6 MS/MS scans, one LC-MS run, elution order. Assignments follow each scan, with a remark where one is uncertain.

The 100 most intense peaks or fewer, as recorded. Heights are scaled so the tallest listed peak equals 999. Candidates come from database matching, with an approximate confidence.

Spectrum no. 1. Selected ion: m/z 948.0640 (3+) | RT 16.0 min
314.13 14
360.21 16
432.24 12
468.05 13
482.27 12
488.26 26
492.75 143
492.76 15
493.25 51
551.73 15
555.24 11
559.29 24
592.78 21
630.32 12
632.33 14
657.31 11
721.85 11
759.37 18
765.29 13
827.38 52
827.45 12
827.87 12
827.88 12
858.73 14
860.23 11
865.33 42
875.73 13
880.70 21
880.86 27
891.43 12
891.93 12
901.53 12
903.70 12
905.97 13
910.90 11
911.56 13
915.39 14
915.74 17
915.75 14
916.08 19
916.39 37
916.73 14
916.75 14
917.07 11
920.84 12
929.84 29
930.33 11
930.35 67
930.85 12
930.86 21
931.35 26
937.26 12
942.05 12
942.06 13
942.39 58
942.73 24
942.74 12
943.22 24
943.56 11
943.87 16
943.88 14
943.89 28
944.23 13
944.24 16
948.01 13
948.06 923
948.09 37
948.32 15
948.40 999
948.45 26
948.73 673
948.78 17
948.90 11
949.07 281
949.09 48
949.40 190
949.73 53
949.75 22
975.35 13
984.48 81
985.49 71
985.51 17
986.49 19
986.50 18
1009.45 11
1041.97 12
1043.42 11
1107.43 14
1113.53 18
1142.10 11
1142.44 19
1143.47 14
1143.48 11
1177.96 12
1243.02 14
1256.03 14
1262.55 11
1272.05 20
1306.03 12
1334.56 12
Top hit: T[Phospho]TESGSDSESKPDQEAEPQEAAGAQGR - very low, 25%; or TTES[Phospho]GSDSESKPDQEAEPQEAAGAQGR - very low, 20%; or TTESGS[Phospho]DSESKPDQEAEPQEAAGAQGR - very low, 15%; or TTESGSDS[Phospho]ESKPDQEAEPQEAAGAQGR - very low, 10%
The site of the modification is ambiguous.
Explained peaks for the first candidate: y5 at 488.26, y6 at 559.29, y7 at 630.32, y8 at 759.37, y10 at 984.48, y10^2+ at 492.75, y11 at 1113.53, y12^2+ at 592.78, y13^2+ at 657.31, y16^2+ at 827.38, y17^2+ at 891.43, b14^2+ at 765.29, b16^2+ at 865.33, b17^2+ at 929.84, b22^2+ at 1177.96, b25^2+ at 1306.03, y25-NH3^2+ at 1272.05, b3-H3PO4 at 314.13, b17-H3PO4^2+ at 880.86, b17-H2O^2+ at 920.84, prec-H3PO4^3+ at 915.39, prec-H2O^3+ at 942.06, prec-NH3^3+ at 942.39, prec^3+ at 948.06, y10^2+ iso1 at 493.25, y16^2+ iso1 at 827.88, y17^2+ iso1 at 891.93, prec-H3PO4^3+ iso1 at 915.74, prec-NH3^3+ iso1 at 942.73, prec^3+ iso1 at 948.40, prec^3+ iso2 at 948.73, prec^3+ iso3 at 949.07, y10 iso1 at 985.49, y10 iso2 at 986.49

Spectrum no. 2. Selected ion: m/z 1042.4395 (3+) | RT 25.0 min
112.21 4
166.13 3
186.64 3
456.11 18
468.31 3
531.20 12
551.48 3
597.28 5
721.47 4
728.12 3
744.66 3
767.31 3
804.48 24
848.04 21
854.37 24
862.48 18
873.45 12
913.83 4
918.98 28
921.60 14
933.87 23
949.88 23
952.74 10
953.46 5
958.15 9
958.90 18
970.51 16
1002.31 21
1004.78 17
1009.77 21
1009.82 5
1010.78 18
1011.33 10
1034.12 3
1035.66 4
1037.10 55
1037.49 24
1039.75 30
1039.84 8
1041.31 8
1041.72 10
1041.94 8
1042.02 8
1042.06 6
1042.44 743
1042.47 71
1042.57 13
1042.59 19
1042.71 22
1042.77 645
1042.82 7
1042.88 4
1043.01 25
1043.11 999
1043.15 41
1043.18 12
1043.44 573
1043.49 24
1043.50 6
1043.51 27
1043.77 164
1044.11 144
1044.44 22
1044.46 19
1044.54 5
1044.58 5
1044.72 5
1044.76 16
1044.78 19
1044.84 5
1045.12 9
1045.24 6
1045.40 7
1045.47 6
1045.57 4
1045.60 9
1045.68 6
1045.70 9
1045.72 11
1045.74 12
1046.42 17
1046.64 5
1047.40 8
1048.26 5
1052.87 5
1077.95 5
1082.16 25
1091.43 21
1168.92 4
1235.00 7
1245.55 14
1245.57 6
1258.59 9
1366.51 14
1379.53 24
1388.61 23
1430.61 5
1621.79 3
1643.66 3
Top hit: not identified

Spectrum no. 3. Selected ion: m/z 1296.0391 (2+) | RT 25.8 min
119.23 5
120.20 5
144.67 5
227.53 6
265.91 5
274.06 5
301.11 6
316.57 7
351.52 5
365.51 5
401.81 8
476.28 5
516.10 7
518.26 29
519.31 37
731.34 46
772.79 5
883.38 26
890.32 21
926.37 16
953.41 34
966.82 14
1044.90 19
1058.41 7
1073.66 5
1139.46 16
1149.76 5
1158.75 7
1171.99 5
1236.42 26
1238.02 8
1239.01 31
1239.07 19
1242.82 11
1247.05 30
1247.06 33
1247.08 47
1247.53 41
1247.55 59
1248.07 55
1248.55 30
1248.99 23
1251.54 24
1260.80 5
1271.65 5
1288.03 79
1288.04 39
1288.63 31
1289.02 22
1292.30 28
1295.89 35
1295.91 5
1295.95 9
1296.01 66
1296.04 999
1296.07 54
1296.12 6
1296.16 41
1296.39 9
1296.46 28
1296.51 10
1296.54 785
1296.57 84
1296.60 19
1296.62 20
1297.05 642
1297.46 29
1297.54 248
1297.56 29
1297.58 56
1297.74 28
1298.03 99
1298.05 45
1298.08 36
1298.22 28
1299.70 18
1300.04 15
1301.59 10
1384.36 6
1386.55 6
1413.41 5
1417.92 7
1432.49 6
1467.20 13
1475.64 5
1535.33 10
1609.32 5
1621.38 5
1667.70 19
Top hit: S[Phospho]RSLSNSNPDISGTPTS[Phospho]PDDEVR - very low, 20%; or S[Phospho]RSLSNSNPDISGT[Phospho]PTSPDDEVR - very low, 10%; or S[Phospho]RSLSNSNPDIS[Phospho]GTPTSPDDEVR - very low, 5%
The site of the modification is ambiguous.
Explained peaks for the first candidate: y4 at 518.26, b8 at 926.37, b11 at 1251.54, prec-H3PO4^2+ at 1247.05, prec^2+ at 1296.04

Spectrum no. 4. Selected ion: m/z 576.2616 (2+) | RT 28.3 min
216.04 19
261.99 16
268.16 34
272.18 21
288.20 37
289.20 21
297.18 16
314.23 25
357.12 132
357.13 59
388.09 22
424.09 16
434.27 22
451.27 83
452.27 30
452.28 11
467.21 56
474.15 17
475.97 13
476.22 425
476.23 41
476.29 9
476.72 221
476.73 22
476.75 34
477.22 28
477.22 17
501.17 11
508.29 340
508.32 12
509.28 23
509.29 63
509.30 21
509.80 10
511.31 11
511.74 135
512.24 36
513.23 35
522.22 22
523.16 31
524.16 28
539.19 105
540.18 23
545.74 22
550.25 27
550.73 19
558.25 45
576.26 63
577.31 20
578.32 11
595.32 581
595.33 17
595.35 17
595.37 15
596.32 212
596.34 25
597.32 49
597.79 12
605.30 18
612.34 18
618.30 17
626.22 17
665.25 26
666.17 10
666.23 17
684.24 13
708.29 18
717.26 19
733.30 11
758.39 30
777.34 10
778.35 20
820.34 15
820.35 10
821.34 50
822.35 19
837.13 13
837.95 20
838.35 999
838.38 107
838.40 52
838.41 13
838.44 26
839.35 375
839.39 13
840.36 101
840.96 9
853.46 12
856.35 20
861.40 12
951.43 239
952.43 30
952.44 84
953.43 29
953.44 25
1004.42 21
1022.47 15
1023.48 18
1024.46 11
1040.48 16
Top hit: EAIY[Phospho]SGYIR - very high, 99%
Explained peaks: y2 at 288.20, y3 at 451.27, y4 at 508.29, y5 at 595.32, y6 at 838.35, y7 at 951.43, y7^2+ at 476.22, y8 at 1022.47, y8^2+ at 511.74, y6-H2O at 820.34, y7-H2O^2+ at 467.21, b4-H2O at 539.19, b5-H2O at 626.22, prec^2+ at 576.26, internal IY[Phospho] at 357.12, internal Y[Phospho]SG at 388.09, internal IY[Phospho]SG at 501.17, Imm-Y(ph) at 216.04, y3 iso1 at 452.27, y7^2+ iso1 at 476.72, y4 iso1 at 509.29, y8^2+ iso1 at 512.24, y7 iso1 at 952.43, y7 iso1 at 952.44, y7 iso2 at 953.43, y7 iso2 at 953.44, y8 iso1 at 1023.48

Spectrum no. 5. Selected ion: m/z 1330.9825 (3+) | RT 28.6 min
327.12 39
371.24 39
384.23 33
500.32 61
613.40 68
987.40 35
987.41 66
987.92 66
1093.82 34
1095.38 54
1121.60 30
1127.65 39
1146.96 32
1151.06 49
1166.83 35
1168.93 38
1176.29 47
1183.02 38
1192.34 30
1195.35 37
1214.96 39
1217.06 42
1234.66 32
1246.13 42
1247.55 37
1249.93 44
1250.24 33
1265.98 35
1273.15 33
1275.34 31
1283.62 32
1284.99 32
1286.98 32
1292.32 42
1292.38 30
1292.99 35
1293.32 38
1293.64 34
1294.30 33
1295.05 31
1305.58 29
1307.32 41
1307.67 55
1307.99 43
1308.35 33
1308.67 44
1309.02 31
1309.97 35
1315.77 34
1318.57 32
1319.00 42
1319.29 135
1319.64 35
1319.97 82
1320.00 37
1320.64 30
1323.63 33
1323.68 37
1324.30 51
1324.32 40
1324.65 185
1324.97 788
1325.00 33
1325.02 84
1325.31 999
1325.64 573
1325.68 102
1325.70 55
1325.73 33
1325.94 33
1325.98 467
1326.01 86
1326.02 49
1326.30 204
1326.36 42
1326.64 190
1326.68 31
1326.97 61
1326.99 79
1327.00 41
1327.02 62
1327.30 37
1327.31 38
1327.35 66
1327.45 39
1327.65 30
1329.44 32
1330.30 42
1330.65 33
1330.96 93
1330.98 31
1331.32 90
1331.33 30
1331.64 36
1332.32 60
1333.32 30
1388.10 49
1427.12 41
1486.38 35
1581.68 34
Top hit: unassigned

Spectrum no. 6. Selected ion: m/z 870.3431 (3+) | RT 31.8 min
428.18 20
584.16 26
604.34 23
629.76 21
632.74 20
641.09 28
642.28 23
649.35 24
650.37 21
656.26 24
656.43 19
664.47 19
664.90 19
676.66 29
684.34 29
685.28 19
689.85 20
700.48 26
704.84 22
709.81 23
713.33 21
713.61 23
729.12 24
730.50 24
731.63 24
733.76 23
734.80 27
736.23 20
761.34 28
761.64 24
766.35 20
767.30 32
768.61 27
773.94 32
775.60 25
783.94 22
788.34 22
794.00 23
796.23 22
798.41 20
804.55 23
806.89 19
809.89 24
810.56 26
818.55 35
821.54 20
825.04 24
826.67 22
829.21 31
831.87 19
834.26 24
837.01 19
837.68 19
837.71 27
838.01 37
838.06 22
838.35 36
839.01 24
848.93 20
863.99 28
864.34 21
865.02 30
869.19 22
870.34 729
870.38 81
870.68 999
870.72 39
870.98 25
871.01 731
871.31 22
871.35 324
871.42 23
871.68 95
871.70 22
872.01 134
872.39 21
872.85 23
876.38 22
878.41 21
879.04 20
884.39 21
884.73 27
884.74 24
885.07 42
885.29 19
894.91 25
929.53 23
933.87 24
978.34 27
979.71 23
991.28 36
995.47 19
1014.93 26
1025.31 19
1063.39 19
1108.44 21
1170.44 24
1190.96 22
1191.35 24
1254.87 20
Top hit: no peptide assigned

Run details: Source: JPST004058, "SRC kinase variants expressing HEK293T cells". Sample species: Homo sapiens. Protease used: trypsin.